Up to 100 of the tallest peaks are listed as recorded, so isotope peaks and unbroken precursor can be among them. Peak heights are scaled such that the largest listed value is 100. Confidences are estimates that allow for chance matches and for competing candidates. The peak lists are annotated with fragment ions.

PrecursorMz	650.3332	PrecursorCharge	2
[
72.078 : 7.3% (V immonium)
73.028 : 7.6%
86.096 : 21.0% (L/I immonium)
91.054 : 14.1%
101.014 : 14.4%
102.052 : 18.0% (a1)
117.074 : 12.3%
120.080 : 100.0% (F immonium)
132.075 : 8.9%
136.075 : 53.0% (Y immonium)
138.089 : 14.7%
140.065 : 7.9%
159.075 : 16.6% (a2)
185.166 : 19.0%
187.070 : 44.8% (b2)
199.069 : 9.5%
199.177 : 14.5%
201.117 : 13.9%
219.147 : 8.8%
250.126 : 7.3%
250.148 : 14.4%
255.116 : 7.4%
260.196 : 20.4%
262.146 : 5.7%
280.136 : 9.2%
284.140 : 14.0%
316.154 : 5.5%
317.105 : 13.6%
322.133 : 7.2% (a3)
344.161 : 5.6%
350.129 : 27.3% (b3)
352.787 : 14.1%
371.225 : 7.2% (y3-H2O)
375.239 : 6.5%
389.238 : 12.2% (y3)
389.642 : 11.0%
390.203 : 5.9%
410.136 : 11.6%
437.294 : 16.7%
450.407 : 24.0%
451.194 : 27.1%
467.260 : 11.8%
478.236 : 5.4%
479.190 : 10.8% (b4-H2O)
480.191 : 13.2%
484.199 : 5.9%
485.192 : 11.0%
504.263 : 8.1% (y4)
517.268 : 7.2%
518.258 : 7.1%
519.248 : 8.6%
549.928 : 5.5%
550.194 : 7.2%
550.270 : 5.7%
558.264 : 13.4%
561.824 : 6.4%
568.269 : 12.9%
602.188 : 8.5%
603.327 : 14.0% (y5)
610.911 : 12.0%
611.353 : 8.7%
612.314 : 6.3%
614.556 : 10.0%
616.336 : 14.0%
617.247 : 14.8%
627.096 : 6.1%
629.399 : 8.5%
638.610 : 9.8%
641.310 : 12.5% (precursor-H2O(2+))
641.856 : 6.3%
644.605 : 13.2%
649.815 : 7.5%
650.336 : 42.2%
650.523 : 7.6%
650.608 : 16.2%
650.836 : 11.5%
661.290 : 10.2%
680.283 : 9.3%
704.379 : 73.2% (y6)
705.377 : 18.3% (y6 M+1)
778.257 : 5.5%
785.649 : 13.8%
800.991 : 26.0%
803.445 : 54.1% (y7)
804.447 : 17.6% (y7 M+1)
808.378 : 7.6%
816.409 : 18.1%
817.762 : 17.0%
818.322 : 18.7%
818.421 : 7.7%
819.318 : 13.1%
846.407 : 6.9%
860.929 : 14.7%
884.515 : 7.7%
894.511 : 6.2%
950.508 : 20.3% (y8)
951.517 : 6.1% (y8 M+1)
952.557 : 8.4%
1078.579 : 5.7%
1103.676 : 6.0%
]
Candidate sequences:
#1 EGYFVTVDIEK (fairly confident, 90%)
Modifications: none
Precursor mass error: +9.5 ppm
Source protein: DnaJ protein ERDJ3B (L484_001909, W9QYW2)
Location: 206-216
Residues the ladder does not order: E1-G2, I9-K11

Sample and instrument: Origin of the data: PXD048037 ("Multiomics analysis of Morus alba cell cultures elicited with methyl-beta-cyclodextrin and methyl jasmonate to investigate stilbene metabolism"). Sample origin: Morus alba. Cleavage enzyme: trypsin. Fragmentation was carried out by CID, with 6550 iFunnel Q-TOF LC/MS as the instrument.